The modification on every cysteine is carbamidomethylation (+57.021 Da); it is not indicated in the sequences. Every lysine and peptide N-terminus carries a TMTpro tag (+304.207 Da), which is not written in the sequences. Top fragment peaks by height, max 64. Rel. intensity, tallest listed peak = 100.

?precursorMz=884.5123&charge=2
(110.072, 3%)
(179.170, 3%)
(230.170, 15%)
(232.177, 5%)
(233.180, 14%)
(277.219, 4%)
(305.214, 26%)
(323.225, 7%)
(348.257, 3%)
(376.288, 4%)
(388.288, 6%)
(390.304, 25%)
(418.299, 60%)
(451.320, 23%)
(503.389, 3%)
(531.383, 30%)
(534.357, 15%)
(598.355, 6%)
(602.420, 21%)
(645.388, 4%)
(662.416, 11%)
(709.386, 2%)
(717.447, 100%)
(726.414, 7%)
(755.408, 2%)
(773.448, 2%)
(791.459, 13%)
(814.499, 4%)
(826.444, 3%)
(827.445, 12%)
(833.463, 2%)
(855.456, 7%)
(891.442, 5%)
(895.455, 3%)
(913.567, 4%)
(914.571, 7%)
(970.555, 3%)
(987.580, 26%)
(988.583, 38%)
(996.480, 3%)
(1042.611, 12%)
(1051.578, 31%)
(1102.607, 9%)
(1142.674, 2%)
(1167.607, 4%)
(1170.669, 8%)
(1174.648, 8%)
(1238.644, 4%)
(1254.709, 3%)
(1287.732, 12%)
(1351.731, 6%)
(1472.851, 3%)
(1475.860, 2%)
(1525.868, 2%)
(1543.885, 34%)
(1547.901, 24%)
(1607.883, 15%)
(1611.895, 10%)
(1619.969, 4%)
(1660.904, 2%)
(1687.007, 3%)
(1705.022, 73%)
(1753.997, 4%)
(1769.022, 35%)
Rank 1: ILADPVEQM(+15.99)K
Confidence: 99%
Close rivals: none
Formula: C66[13C]14H136N14[15N]4O23S
Calculated mass: 1767.0098 Da
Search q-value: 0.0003
Protein: Reticulon (RTN1, A0A9F2WD47)
Position in protein: 94-103
Observed mass: 1767.010 Da
Order not fixed by the main ion series: none
Fragment annotation: b4+ at 717.45 | b1+ at 418.30 | y6+ at 1051.58 | b2+ at 531.38 | whole tag at 305.21 | y6-CH4SO+ at 987.58 | a1+ at 390.30 | y1+ at 451.32 | b3+ at 602.42 | y2-CH4SO+ at 534.36 | y4-CH4SO+ at 791.46 | b7+ at 1042.61 | y3-CH4SO+ at 662.42 | y7-CH4SO+ at 1102.61 | b8+ at 1170.67 | y4+ at 855.46 | y3+ at 726.41 | y2+ at 598.36 | b6+ at 913.57 | b5+ at 814.50 | a2+ at 503.39 | a8+ at 1142.67 | y3-NH3+ at 709.39

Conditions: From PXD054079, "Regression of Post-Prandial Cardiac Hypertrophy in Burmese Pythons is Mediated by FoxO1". Source species: Python bivittatus. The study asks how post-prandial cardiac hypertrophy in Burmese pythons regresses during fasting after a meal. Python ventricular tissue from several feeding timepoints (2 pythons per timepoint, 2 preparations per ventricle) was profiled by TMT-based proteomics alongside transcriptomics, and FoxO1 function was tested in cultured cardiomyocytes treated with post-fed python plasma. The sample: material: heart ventricle tissue; mixed: pooled feeding timepoints (TMT multiplex). The proteins underwent trypsin digestion. What were the spectra measured on? Q Exactive HF-X. Charge deconvolution was applied to those fragments whose charge was readable.